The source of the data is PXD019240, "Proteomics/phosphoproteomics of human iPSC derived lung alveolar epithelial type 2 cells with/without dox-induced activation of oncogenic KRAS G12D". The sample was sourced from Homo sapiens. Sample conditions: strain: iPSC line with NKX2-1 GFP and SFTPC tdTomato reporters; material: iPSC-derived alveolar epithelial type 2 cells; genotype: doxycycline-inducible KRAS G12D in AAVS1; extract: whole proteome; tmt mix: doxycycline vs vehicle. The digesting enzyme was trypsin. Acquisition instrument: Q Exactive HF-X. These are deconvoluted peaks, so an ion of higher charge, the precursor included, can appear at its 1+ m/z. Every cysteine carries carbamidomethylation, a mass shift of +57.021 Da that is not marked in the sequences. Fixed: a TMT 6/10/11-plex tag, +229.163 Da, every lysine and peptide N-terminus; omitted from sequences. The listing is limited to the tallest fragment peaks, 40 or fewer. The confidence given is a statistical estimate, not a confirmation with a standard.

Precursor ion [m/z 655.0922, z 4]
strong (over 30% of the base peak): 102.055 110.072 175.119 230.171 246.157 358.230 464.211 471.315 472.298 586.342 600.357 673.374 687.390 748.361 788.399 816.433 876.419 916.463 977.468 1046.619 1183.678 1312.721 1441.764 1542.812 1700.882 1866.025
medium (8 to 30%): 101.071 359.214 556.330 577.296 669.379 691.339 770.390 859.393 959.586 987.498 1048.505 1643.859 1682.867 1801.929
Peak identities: {"y1 +R": 175.119, "y2 +A": 246.157, "y6": 959.586, "y7 +S": 1046.619, "y8 +H": 1183.678, "y9 +E": 1312.721, "y10 +E": 1441.764, "y11 +T": 1542.812, "y12 +T": 1643.859, "y13 +G": 1700.882, "y14 +T": 1801.929, "b1 +Q": 358.230, "b2 +L": 471.315, "b3 +E": 600.357, "b4 +S": 687.390, "b5 +E": 816.433, "y13-H2O": 1682.867, "b4-H2O": 669.379, "Q immonium": 101.071, "E immonium": 102.055, "H immonium": 110.072, "tag ion": 230.171}
ID: QLESETGTTEEHSLNKEAR
Est. probability: 99%
Matched intensity: 56%
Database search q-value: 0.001
Protein: F-BAR and double SH3 domains protein 2 (FCHSD2, O94868)
Precursor neutral mass: 2616.340 Da
Residues the ladder does not order: L14-E17